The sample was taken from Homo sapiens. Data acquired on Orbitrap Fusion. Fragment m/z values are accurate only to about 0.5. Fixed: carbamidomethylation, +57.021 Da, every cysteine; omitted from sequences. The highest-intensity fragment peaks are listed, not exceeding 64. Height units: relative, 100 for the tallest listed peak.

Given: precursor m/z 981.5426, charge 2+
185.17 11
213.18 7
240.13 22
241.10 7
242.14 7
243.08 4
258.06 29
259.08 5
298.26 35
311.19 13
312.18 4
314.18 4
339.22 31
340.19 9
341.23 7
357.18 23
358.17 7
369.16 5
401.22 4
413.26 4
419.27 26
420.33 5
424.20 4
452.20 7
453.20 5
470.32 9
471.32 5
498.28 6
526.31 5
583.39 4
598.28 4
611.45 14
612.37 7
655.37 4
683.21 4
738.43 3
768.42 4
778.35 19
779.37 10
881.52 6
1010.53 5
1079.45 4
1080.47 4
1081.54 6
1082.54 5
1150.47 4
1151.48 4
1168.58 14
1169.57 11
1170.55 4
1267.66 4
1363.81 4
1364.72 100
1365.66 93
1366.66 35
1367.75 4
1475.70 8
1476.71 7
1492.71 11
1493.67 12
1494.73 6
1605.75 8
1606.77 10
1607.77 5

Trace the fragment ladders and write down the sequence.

For the precursor at m/z 981.5426 in charge state 2+, the neutral mass is 1961.071 Da.

y ions: C-terminus first, starting mass water plus a proton (19.018):
y? 185.17: +166.15 = a stretch of undetermined residues
y? 298.26: +113.09 = L/I
y? 413.26: +115.00 = D
y? 526.31: +113.05 = L/I
y? 655.37: +129.06 = E
y? 768.42: +113.05 = L/I
y? 1010.53: +242.11 = a mass that would fit E + L/I, or K/Q + N
y? 1168.58: +158.05 = a mass that would fit A + S, or G + T
y? 1267.66: +99.08 = V
y? 1364.72: +97.06 = P
y? 1492.71: +127.99 = K/Q
y? 1605.75: +113.04 = L/I
Delta (MH+ - last y): 356.33 = a stretch of undetermined residues

b ladder as read from the N-terminus, with a proton (1.007) as the base:
b2 258.06: +257.05 = a mass that would fit A + W, or C(+57.02) + P, or E + K/Q, or R + T
b3 357.18: +99.12 = V
b4 470.32: +113.14 = L/I
b5 598.28: +127.96 = K/Q

That gives [257.05]VL(K/Q)PV[158.05][242.11]LELDL[166.15]; these steps do not settle the rest. Leu and Ile weigh the same, so both are written L.

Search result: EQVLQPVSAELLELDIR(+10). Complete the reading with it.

The gap of 257.05 is EQ, calculated 257.101.
The gap of 158.05 is SA, calculated 158.069.
The gap of 242.11 is EL, calculated 242.127.
The gap of 166.15 is R(+10), calculated 166.109.
The peptide's calculated mass is 1961.071 Da.

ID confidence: 0.99
Peak assignments: y_1 (185.17) | y_2 (298.26) | y_3 (413.26) | y_4 (526.31) | y_5 (655.37) | y_6 (768.42) | y_8 (1010.53) | y_10 (1168.58) | y_11 (1267.66) | y_12 (1364.72) | y_13 (1492.71) | y_14 (1605.75) | b_2 (258.06) | b_3 (357.18) | b_4 (470.32) | b_5 (598.28) | y_10-H2O (1150.47) | y_13-NH3 (1475.70) | b_2-H2O (240.13) | b_3-H2O (339.22) | b_4-H2O (452.20) | b_3 iso1 (358.17) | y_10-H2O iso1 (1151.48) | y_10 iso1 (1169.57) | y_12 iso1 (1365.66) | y_13-NH3 iso1 (1476.71) | y_13 iso1 (1493.67) | y_14 iso1 (1606.77)